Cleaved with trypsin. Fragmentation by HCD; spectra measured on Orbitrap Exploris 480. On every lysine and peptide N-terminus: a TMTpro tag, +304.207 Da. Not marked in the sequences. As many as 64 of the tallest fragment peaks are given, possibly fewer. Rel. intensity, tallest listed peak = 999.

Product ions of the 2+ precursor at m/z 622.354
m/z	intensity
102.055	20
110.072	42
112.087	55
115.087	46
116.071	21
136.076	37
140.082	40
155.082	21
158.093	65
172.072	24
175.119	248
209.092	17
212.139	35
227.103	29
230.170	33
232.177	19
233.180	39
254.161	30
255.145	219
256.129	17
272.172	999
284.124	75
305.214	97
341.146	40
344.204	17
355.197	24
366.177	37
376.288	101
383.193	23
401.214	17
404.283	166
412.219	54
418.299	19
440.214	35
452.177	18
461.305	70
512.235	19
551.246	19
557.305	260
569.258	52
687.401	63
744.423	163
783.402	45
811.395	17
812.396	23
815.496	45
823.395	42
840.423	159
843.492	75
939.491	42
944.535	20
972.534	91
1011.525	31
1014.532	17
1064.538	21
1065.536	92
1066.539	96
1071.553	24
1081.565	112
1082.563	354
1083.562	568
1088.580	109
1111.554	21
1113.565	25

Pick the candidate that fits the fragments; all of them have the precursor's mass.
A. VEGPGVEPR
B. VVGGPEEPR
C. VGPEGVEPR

Answer: C, VGPEGVEPR.

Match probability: 99%
Marked peaks:
102.055 → imm(E)
112.087 → imm(R-NH3)
155.082 → int. GP
158.093 → y1-NH3+
175.119 → y1+
209.092 → int. PE-H2O
227.103 → int. PE
254.161 → y2-H2O+
255.145 → y2-NH3+
272.172 → y2+
284.124 → int. GPE
305.214 → tag ion
341.146 → int. GPEG
376.288 → a1+
383.193 → int. PEGV
401.214 → y3+
404.283 → b1+
461.305 → b2+
512.235 → int. PEGVE
557.305 → y5+
687.401 → b4+
744.423 → b5+
783.402 → y7+
815.496 → a6+
823.395 → y8-NH3+
840.423 → y8+
843.492 → b6+
944.535 → a7+
972.534 → b7+